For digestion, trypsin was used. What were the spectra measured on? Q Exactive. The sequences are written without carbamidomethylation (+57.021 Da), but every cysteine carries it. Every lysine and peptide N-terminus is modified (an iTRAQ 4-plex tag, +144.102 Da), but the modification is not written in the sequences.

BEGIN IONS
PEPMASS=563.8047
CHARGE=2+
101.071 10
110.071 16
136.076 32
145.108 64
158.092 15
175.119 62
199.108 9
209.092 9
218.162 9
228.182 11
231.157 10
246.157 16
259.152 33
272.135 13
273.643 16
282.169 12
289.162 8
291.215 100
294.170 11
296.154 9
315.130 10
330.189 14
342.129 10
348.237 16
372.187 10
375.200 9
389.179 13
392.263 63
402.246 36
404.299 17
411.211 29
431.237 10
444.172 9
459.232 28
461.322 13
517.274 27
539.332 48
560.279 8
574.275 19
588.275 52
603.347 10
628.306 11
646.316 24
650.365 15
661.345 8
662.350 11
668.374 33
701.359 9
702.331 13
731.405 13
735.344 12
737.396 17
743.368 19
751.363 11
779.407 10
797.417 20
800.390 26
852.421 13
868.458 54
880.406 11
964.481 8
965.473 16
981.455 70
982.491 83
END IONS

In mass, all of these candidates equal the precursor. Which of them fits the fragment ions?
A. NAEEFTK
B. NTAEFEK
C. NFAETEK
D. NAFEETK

It's A: NAEEFTK.

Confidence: high, 99%
Fragment annotation:
y1+: 291.215
y2+: 392.263
y3+: 539.332
y4+: 668.374
y5+: 797.417
y6+: 868.458
b1+: 259.152
b2+: 330.189
b3+: 459.232
b4+: 588.275
b5+: 735.344
y4-H2O+: 650.365
y5-H2O+: 779.407
a1+: 231.157
a3+: 431.237
a4+: 560.279
cleaved tag: 145.108